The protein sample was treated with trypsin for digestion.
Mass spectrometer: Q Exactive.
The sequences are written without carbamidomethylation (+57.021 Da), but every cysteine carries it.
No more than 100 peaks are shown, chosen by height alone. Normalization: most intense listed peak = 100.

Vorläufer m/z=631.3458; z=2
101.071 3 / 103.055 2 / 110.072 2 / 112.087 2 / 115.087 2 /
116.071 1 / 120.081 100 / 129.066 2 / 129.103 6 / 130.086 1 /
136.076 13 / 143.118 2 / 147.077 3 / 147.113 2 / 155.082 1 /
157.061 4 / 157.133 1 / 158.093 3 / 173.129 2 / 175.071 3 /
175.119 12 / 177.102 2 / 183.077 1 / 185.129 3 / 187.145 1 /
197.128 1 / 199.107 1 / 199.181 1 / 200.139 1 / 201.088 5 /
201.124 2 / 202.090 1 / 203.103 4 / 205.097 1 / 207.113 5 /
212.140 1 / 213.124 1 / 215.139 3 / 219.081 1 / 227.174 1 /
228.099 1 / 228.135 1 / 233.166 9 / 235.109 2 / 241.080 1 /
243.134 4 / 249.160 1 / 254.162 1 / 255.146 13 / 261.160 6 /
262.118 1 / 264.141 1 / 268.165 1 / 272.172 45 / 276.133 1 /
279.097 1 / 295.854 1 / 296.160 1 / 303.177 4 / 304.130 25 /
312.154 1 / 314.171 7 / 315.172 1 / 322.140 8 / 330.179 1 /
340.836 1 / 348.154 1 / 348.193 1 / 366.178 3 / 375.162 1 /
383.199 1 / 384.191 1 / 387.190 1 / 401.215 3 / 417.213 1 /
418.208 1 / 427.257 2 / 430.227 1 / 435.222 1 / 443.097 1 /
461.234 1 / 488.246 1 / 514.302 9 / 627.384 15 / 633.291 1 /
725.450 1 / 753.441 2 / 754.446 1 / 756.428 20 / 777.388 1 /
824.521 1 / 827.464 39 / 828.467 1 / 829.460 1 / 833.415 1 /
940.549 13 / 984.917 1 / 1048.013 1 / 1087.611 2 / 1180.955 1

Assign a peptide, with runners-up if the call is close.
SSFLAEIIEPR (99%)

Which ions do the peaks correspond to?
112.09 = immonium R-NH3 | 120.08 = immonium F | 147.08 = a2 | 157.06 = b2-H2O | 157.13 = internal LA-CO | 158.09 = y1-NH3 | 175.07 = b2 | 175.12 = y1 | 183.08 = internal AE-H2O | 185.13 = internal LA | 199.18 = internal II-CO | 201.09 = internal AE | 202.09 = internal AE iso1 | 207.11 = internal SF-CO | 215.14 = internal EI-CO | 227.17 = internal II | 233.17 = internal FL-CO | 235.11 = internal SF | 243.13 = internal EI | 254.16 = y2-H2O | 255.15 = y2-NH3 | 261.16 = internal FL | 272.17 = y2 | 296.16 = internal LAE-H2O | 304.13 = b3-H2O | 314.17 = internal LAE | 315.17 = internal LAE iso1 | 322.14 = b3 | 348.19 = internal SFL | 384.19 = y3-NH3 | 401.22 = y3 | 417.21 = b4-H2O | 427.26 = internal LAEI | 435.22 = b4 | 488.25 = b5-H2O | 514.30 = y4 | 627.38 = y5 | 756.43 = y6 | 827.46 = y7 | 828.47 = y7 iso1 | 940.55 = y8 | 1087.61 = y9

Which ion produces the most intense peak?
Peak at m/z 120.081, assigned immonium F: the immonium ion of phenylalanine.

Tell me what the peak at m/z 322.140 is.
m/z 322.140 represents b3, namely the first 3 residues (SSF), charge 1+.

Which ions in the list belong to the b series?
b2, b3 and b4.